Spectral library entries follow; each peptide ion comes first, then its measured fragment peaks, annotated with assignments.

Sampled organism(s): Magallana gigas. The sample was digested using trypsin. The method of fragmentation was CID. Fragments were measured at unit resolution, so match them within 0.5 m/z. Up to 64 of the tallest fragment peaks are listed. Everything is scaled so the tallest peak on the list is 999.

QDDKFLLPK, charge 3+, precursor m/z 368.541
- (120.14 14)
- (129.13 14)
- (147.16 11)
- (221.18 40)
- (226.19 27)
- (227.11 15)
- (235.51 18)
- (244.15 77)
- (249.16 32)
- (260.30 16)
- (295.21 10)
- (299.85 15)
- (309.28 74)
- (318.07 16)
- (320.36 13)
- (333.28 13)
- (340.23 24) "y3-NH3"
- (341.29 10)
- (344.39 13)
- (345.60 14)
- (346.44 11)
- (350.36 27)
- (351.43 60)
- (352.38 27)
- (353.49 32)
- (355.82 19)
- (357.06 217) "y3"
- (358.58 103)
- (359.44 104)
- (360.33 29)
- (362.66 999) "prec-H2O^3"
- (363.43 28)
- (373.30 14)
- (405.46 15)
- (418.23 16)
- (422.04 24)
- (422.80 15)
- (430.93 75)
- (443.38 11)
- (445.57 14)
- (446.37 12)
- (452.35 11)
- (459.37 11)
- (469.30 26)
- (470.30 69)
- (471.31 16)
- (478.97 11)
- (479.75 12)
- (487.30 99) "b4"
- (488.42 52)
- (517.26 14)
- (529.39 12)
- (543.92 441)
- (544.88 16)
- (604.36 24)
- (617.25 74)
- (618.28 33)
- (730.34 31) "b6-NH3"
- (731.31 11) "b6-NH3+i"
Chance of being right: 0.99

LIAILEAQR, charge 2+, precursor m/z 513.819
- (175.17 43) "y1"
- (199.23 210) "a2"
- (227.26 239) "b2"
- (298.35 210) "b3"
- (303.33 73) "y2"
- (358.74 50)
- (367.35 47)
- (374.36 129) "y3"
- (383.43 161) "a4"
- (400.68 66)
- (404.00 272)
- (411.40 344) "b4"
- (412.45 42) "b4+i"
- (437.12 60)
- (442.29 40)
- (451.04 36)
- (459.49 78)
- (470.06 78)
- (471.34 57)
- (478.64 77)
- (486.31 47) "y4-NH3"
- (491.58 44)
- (492.81 355)
- (495.54 133)
- (496.43 138)
- (498.58 46)
- (499.70 43)
- (500.92 82)
- (502.19 279)
- (503.40 473) "y4"
- (504.64 495) "prec-H2O^2"
- (505.45 283)
- (506.89 86)
- (507.71 56)
- (524.42 102) "b5"
- (525.43 36) "b5+i"
- (568.62 43)
- (616.41 607) "y5"
- (617.44 139) "y5+i"
- (620.50 35)
- (622.42 92)
- (623.47 48)
- (626.51 42)
- (627.81 85)
- (646.73 49)
- (647.62 71)
- (653.52 127) "b6"
- (654.50 53) "b6+i"
- (655.62 82)
- (663.23 72)
- (664.53 35)
- (668.71 46)
- (705.24 45)
- (713.69 69)
- (716.47 38)
- (724.54 69) "b7"
- (729.54 246) "y6"
- (730.51 65) "y6+i"
- (733.43 92)
- (765.55 70)
- (800.56 999) "y7"
- (801.52 305) "y7+i"
- (806.50 68)
- (852.61 78) "b8"
Chance of being right: 0.99

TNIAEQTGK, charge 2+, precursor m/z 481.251
- (207.13 49)
- (216.14 310) "b2"
- (235.17 55)
- (301.29 34) "a3"
- (305.26 33) "y3"
- (329.31 174) "b3"
- (355.21 42)
- (363.86 160)
- (373.57 55)
- (381.18 73)
- (382.05 30)
- (383.26 42) "b4-NH3"
- (386.49 31)
- (399.46 71)
- (400.34 56)
- (409.64 38)
- (411.40 38)
- (419.94 40)
- (427.79 43)
- (433.35 75) "y4"
- (435.46 43)
- (437.38 31)
- (444.44 31)
- (445.45 53)
- (446.33 66)
- (448.57 43)
- (449.60 33)
- (452.15 29)
- (453.38 29)
- (454.61 54)
- (458.07 30)
- (458.95 64)
- (459.66 28)
- (460.28 28)
- (462.48 69)
- (463.46 310)
- (464.36 94)
- (465.46 31)
- (466.36 29)
- (468.42 35)
- (469.24 105)
- (470.07 37)
- (472.01 999) "prec-H2O^2"
- (472.83 567)
- (474.00 39)
- (474.91 93)
- (526.33 41)
- (529.26 28) "b5"
- (562.32 207) "y5"
- (563.30 32) "y5+i"
- (632.67 28)
- (633.36 616) "y6"
- (634.32 75) "y6+i"
- (655.37 56)
- (656.40 28)
- (677.34 30)
- (726.37 135)
- (727.36 51)
- (728.37 34)
- (732.33 42)
- (745.46 30)
- (746.42 440) "y7"
- (747.43 52) "y7+i"
- (761.46 55)
Chance of being right: 0.99

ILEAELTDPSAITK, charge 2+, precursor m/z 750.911
- (556.32 218) "b5"
- (600.39 132)
- (616.37 474) "y6"
- (637.62 200)
- (641.41 120) "a6"
- (645.53 135)
- (654.35 162)
- (655.00 129)
- (669.31 468) "b6"
- (694.15 126)
- (695.42 125)
- (700.44 117)
- (701.41 147)
- (707.43 183)
- (710.62 128)
- (713.20 164)
- (715.64 318)
- (717.60 146)
- (723.72 188)
- (724.53 268)
- (726.49 116)
- (727.40 150)
- (729.60 437)
- (731.20 769) "y7"
- (732.52 599)
- (733.34 459)
- (734.49 266)
- (735.35 184)
- (736.22 189)
- (737.61 208)
- (738.89 952)
- (740.71 215)
- (741.68 999) "prec-H2O^2"
- (742.56 259)
- (770.47 130) "b7"
- (802.58 138)
- (816.52 117)
- (832.46 782) "y8"
- (833.49 162) "y8+i"
- (837.43 134)
- (843.35 123)
- (864.45 133)
- (873.43 117)
- (875.06 157)
- (885.45 256) "b8"
- (892.62 121)
- (903.10 166)
- (905.40 151)
- (908.78 141)
- (909.63 137)
- (917.12 129)
- (919.61 159)
- (942.49 231)
- (945.50 535) "y9"
- (946.58 136) "y9+i"
- (1003.12 270)
- (1004.29 146)
- (1007.76 153)
- (1008.51 182)
- (1060.69 179)
- (1074.53 219) "y10"
- (1145.55 192) "y11"
- (1253.63 168) "b12"
- (1274.64 165) "y12"
Chance of being right: 0.99